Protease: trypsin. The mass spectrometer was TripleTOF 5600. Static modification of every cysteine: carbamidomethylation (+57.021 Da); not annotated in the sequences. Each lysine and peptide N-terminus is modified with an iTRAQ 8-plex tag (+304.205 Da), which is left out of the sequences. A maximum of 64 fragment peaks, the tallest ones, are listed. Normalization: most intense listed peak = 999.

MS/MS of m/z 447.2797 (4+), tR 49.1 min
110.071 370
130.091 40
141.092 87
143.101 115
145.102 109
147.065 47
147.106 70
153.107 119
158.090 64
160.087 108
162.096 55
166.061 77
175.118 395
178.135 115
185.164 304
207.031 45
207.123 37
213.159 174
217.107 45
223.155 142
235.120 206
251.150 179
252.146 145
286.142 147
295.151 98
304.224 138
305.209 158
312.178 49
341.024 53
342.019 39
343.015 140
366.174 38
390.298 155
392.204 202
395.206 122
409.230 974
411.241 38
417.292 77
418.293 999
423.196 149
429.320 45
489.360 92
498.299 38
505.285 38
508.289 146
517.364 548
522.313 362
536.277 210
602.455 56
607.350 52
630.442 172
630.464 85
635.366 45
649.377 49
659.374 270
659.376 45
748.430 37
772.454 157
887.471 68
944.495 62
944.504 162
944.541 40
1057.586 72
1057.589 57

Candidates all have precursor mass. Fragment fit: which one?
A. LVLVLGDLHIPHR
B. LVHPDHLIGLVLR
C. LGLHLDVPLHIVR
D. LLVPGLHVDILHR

The answer is A, LVLVLGDLHIPHR.

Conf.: almost certain, 99%
Fragment assignments: 110.071 is H immonium, 158.090 is y1-NH3, 175.118 is y1, 185.164 is int(VL-CO), 207.123 is int(PH-CO), 213.159 is int(VL), 223.155 is int(LH-CO), 235.120 is int(PH), 251.150 is int(LH), 295.151 is y2-NH3, 312.178 is y2, 366.174 is int(DLH), 390.298 is a1, 392.204 is y3-NH3, 409.230 is y3, 418.293 is b1, 423.196 is int(GDLH), 505.285 is y4-NH3, 517.364 is b2, 522.313 is y4, 602.455 is a3, 630.442 is b3, 635.366 is y11^2+, 659.374 is y5, 772.454 is y6, 887.471 is y7, 944.504 is y8, 1057.589 is y9